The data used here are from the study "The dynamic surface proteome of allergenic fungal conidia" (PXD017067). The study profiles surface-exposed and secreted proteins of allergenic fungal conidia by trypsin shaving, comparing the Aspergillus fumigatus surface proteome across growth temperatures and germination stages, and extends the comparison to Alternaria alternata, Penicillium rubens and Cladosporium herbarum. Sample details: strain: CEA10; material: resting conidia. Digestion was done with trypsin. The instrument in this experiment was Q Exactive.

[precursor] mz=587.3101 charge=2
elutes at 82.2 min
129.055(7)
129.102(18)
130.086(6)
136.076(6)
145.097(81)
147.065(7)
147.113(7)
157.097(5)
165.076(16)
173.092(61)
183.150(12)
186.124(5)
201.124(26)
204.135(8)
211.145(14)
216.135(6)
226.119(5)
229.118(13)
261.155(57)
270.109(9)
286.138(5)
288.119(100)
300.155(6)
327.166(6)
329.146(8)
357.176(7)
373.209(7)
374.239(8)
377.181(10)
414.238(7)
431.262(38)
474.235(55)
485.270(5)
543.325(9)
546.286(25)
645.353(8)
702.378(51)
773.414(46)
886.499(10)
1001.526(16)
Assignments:
- y1, 147.113
- y2, 204.135
- y3, 261.155
- y4, 374.239
- y5, 431.262
- y6, 546.286
- y7, 645.353
- y8, 702.378
- y9, 773.414
- y10, 886.499
- y11, 1001.526
- b2, 173.092
- b3, 288.119
- y1-H2O, 129.102
- y1-NH3, 130.086
- y2-H2O, 186.124
- y5-NH3, 414.238
- b3-H2O, 270.109
- a2, 145.097
- internal-GV, 157.097
- internal-DL-CO, 201.124
- internal-DL, 229.118
- internal-DGI, 286.138
- internal-ADL, 300.155
- internal-GVDG, 329.146
- internal-DLAG, 357.176
Top candidate: TADLAGVDGIGGK (confidence 0.99)
Modified residues: none
Molecular formula: C49H84N14O19
Theoretical neutral mass: 1172.6037 Da
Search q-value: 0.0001
Source protein: Allergen Asp f 4 (AFUA_2G03830, O60024)
Residues: 294-306
Measured neutral mass: 1172.606 Da
Order not fixed by the main ion series: T1-A2